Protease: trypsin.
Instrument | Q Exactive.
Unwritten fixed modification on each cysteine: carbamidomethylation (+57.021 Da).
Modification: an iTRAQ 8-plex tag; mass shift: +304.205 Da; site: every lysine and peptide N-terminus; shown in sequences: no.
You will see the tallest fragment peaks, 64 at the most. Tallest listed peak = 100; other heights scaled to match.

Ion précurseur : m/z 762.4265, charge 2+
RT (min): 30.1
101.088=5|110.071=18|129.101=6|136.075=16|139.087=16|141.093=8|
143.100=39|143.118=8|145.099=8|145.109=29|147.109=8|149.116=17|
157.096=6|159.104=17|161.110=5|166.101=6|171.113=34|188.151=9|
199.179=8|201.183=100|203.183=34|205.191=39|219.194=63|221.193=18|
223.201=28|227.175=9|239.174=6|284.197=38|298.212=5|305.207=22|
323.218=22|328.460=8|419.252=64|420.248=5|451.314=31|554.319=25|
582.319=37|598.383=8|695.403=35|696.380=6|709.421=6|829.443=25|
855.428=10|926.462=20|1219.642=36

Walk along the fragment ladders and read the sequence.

Precursor m/z 762.4265, charge 2+, neutral mass 1522.838 Da.

The y ions, taken from the C-terminus, build up from water plus a proton (19.018):
y1 451.314: +432.296 = K(+304.21)
y2 598.383: +147.069 = F
y4 829.443: +231.060 = tentatively A + C(+57.02), order unknown
Remaining mass between the last y ion and MH+: 694.40 = an unread stretch

b series | from N-terminus | start H+ (1.007):
b1 419.252: +418.245 = N with the terminal +304.21
b2 582.319: +163.067 = Y
b3 695.403: +113.084 = L/I
b4 855.428: +160.025 = C(+57.02)
b5 926.462: +71.034 = A
Difference between MH+ less water and the last b ion: 579.37 = tentatively F + K(+304.21), order unknown

The matching sequence is NYICAFK, which has a calculated mass of 1522.843 Da. Caveat: nothing in these steps tells L from I.

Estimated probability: 0.98
Matched peaks: b1 (419.252), b2 (582.319), b3 (695.403), y1 (451.314), a2 (554.319), y4 (829.443), b5 (926.462), Imm-Y (136.075), b4 (855.428), y2 (598.383)